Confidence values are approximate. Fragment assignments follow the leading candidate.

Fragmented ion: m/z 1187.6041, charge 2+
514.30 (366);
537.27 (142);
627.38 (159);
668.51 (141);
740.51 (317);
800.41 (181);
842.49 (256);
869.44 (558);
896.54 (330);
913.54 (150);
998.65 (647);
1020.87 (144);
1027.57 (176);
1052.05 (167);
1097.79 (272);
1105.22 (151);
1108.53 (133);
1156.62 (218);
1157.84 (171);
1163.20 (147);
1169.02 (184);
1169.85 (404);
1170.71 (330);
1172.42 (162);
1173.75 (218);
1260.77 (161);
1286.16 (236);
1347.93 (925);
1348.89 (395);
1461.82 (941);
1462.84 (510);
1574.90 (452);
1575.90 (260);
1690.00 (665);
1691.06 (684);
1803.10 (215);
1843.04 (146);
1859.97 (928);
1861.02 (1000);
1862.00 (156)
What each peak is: y4 at 514.30 | y5 at 627.38 | b7-NH3 at 668.51 | y6 at 740.51 | b8 at 800.41 | y7 at 869.44 | b9-NH3 at 896.54 | b9 at 913.54 | y8 at 998.65 | b10 at 1027.57 | y9 at 1097.79 | y19^2 at 1108.53 | b11-NH3 at 1173.75 | b12-NH3 at 1260.77 | y11 at 1347.93 | y11+i at 1348.89 | y12 at 1461.82 | y12+i at 1462.84 | y13 at 1574.90 | y13+i at 1575.90 | y14 at 1690.00 | y14+i at 1691.06 | y15 at 1803.10 | y16-NH3 or b17-H2O at 1843.04 | y16 at 1859.97
Assignment: SANEIGLDLNYSVEELIELSR(+10.01)
Estimated confidence: 99%
Mods: a heavy SILAC label on R21
Chemical formula: C96[13C]6H166N22[15N]4O38
Error: -0.1 ppm
Intensity explained: 72%
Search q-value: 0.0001
Protein: D-alanine aminotransferase (dat, P63511)
Position in protein: 55-75
Organism: Staphylococcus aureus
Precursor neutral mass: 2373.194 Da
Order not shown by the fragments: S1-A2, N3-I5, Y11-S12, E18-R21

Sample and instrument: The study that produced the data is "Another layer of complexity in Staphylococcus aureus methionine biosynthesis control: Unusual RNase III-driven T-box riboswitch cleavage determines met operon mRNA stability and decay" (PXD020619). Derived from Staphylococcus aureus subsp. aureus str. Newman. Recorded for this sample: strain: Newman; material: cells; medium: chemically defined medium without methionine; treatment: methionine addition after methionine deprivation; dose: 10 mM methionine. For digestion, trypsin was used. MS2 resolution: low (0.5 m/z tolerance).